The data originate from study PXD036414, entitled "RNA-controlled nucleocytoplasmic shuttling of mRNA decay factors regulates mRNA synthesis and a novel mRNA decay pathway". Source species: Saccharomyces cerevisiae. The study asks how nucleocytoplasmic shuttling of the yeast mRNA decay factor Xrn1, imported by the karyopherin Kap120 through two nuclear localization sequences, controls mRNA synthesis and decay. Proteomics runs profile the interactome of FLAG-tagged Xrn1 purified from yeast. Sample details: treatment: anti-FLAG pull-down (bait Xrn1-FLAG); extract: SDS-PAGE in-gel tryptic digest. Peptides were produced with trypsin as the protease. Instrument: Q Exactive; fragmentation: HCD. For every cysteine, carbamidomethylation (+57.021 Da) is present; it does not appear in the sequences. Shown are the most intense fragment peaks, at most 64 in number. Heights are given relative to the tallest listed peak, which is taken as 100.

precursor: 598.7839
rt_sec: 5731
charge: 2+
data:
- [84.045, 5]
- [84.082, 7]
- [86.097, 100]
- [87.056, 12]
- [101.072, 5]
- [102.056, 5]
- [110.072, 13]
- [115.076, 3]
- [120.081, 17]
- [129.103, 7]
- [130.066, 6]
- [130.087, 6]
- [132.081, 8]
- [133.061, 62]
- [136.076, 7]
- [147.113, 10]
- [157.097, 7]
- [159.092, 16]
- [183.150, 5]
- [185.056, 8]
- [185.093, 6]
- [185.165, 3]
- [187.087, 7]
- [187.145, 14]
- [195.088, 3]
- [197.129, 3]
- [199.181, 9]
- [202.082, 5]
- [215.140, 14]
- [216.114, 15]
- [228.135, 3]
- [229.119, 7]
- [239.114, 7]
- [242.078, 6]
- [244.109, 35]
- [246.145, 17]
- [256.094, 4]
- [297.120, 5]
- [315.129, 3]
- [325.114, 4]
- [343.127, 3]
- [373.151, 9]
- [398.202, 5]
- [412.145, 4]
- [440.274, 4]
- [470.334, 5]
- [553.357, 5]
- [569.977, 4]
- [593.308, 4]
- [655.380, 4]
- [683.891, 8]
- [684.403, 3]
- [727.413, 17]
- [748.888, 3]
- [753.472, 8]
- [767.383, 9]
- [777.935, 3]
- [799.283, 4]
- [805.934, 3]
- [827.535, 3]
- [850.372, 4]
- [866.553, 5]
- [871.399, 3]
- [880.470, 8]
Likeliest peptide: GWEYSNLTLN (98%)
Modifications: none
Calculated monoisotopic mass: 1195.5510 Da
Mass error: +1.9 ppm
Explained intensity: 55%
Bond coverage: 5 of 9
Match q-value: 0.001
Protein: 5'-3' exoribonuclease 1 (XRN1, P22147)
Protein's organism: Saccharomyces cerevisiae
Peptide ends: one end was not made by the enzyme
What each peak is: {"84.045": "immonium E-H2O", "86.097": "immonium L/I", "87.056": "immonium N", "102.056": "immonium E", "133.061": "y1", "136.076": "immonium Y", "159.092": "immonium W", "187.145": "internal LT-CO", "197.129": "internal LT-H2O", "202.082": "internal SN", "215.140": "internal LT", "216.114": "a2", "228.135": "y2-H2O", "229.119": "y2-NH3", "244.109": "b2", "246.145": "y2", "373.151": "b3", "850.372": "b7"}